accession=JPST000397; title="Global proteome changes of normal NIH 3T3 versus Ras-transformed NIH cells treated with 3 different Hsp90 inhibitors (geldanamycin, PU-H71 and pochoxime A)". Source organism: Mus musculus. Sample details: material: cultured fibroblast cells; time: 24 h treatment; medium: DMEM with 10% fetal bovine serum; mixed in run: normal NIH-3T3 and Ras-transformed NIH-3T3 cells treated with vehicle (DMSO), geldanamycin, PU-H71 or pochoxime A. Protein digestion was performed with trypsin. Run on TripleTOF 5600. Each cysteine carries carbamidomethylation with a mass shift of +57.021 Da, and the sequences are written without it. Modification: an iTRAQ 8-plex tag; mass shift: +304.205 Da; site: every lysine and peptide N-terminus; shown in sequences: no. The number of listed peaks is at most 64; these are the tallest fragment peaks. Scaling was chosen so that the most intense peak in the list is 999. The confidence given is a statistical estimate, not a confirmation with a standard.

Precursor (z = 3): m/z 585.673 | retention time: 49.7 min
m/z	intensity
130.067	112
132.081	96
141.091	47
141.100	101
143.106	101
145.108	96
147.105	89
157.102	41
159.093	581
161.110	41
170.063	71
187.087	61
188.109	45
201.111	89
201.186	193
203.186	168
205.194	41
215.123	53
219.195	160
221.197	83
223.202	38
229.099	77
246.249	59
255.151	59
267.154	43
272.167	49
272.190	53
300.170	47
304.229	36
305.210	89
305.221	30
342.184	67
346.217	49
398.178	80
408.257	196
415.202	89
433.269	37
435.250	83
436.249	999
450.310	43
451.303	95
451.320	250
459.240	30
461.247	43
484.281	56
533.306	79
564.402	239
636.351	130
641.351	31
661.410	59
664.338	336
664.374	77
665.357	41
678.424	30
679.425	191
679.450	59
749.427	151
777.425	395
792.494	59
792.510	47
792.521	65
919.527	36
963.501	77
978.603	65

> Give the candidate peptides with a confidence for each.
1) MPMIWLDLK (0.99)

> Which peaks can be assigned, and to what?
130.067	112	?
132.081	96	?
141.091	47	?
141.100	101	?
143.106	101	?
145.108	96	?
147.105	89	?
157.102	41	?
159.093	581	imm. W
161.110	41	?
170.063	71	?
187.087	61	?
188.109	45	?
201.111	89	?
201.186	193	?
203.186	168	?
205.194	41	?
215.123	53	?
219.195	160	?
221.197	83	?
223.202	38	?
229.099	77	internal PM
246.249	59	?
255.151	59	?
267.154	43	?
272.167	49	?
272.190	53	?
300.170	47	internal IW
304.229	36	?
305.210	89	tag ion
305.221	30	?
342.184	67	internal PMI
346.217	49	?
398.178	80	?
408.257	196	a1
415.202	89	?
433.269	37	?
435.250	83	?
436.249	999	b1
450.310	43	?
451.303	95	?
451.320	250	y1
459.240	30	?
461.247	43	?
484.281	56	?
533.306	79	b2
564.402	239	y2
636.351	130	a3
641.351	31	?
661.410	59	y3-H2O
664.338	336	b3
664.374	77	?
665.357	41	?
678.424	30	?
679.425	191	y3
679.450	59	?
749.427	151	a4
777.425	395	b4
792.494	59	?
792.510	47	y4
792.521	65	?
919.527	36	?
963.501	77	b5
978.603	65	y5

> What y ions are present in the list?
y1, y2, y3, y4 and y5.